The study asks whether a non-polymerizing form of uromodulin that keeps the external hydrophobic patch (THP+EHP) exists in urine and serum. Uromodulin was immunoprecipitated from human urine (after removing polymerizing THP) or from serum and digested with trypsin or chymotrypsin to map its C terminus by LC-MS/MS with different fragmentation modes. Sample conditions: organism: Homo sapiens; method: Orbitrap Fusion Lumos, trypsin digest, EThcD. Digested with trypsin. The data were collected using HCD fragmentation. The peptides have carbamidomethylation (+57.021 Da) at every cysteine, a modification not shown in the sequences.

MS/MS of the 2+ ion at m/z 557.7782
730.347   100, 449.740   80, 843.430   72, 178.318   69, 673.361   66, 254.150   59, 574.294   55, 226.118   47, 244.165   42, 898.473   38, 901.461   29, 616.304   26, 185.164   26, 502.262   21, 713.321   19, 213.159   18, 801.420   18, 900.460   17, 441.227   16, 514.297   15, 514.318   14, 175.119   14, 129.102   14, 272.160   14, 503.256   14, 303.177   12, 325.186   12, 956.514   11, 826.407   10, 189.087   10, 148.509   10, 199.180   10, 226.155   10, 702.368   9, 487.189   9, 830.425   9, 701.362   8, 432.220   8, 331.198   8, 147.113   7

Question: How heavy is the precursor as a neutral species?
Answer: Using (m/z − 1.00728) × 2, the mass is 1113.542 Da.

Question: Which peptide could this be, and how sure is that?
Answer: DTPQVAAEQR (secure, 99%)

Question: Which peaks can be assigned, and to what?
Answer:
- y1, 175.119
- a2, 189.087
- y2, 303.177
- int PQV, 325.186
- y3, 432.220
- y8-NH3++, 441.227
- y8++, 449.740
- y4, 503.256
- y5, 574.294
- y6, 673.361
- y7, 801.420
- y8, 898.473

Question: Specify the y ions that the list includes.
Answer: y1, y2, y3, y4, y5, y6, y7 and y8.

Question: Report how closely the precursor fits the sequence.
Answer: Compared with the calculated m/z (557.7780), the error amounts to +0.4 ppm.

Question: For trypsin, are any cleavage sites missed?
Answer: It has none.